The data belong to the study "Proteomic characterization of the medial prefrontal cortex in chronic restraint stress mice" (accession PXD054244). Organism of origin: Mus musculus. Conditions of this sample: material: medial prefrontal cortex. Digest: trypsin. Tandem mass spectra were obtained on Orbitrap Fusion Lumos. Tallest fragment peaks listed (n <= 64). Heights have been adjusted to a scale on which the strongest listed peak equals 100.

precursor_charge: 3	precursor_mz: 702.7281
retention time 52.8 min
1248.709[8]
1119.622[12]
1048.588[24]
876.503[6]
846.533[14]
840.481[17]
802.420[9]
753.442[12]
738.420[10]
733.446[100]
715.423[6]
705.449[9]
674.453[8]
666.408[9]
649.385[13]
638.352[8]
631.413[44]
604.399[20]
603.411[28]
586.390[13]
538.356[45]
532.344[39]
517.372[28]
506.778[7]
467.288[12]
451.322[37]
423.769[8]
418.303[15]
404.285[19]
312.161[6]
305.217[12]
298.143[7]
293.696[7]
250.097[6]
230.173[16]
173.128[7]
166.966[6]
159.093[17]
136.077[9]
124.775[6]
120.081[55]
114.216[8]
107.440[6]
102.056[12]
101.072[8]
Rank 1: [+304.2071]-VISELSDAFSSQSK[+304.2071] (very strong, 99%)
Modifications: a TMTpro tag on the N-terminus and a TMTpro tag on K14
Molecular formula: C80[13C]14H154N18[15N]4O31
Calculated monoisotopic mass: 2105.1501 Da
Precursor mass error: +5.8 ppm
Matched intensity: 61%
Source protein: Sorbin and SH3 domain containing 1 (Sorbs1, A0A5F8MPJ2)
Location: 1002-1015
Taxon: Mus musculus
Stretches of unproven order: S6-D7
Assigned peaks:
1248.709[8] = b9-H2O
1119.622[12] = b8
1048.588[24] = b7
876.503[6] = n/a
846.533[14] = b5
840.481[17] = y5
802.420[9] = n/a
753.442[12] = y4
738.420[10] = n/a
733.446[100] = b4
715.423[6] = b4-H2O
705.449[9] = a4
674.453[8] = n/a
666.408[9] = y3
649.385[13] = y3-NH3
638.352[8] = n/a
631.413[44] = n/a
604.399[20] = b3
603.411[28] = n/a
586.390[13] = b3-H2O
538.356[45] = y2
532.344[39] = n/a
517.372[28] = b2
506.778[7] = n/a
467.288[12] = n/a
451.322[37] = y1
423.769[8] = n/a
418.303[15] = n/a
404.285[19] = b1
312.161[6] = n/a
305.217[12] = whole tag
298.143[7] = n/a
293.696[7] = n/a
250.097[6] = n/a
230.173[16] = n/a
173.128[7] = n/a
166.966[6] = n/a
159.093[17] = n/a
136.077[9] = n/a
124.775[6] = n/a
120.081[55] = immonium F
114.216[8] = n/a
107.440[6] = n/a
102.056[12] = immonium E
101.072[8] = immonium Q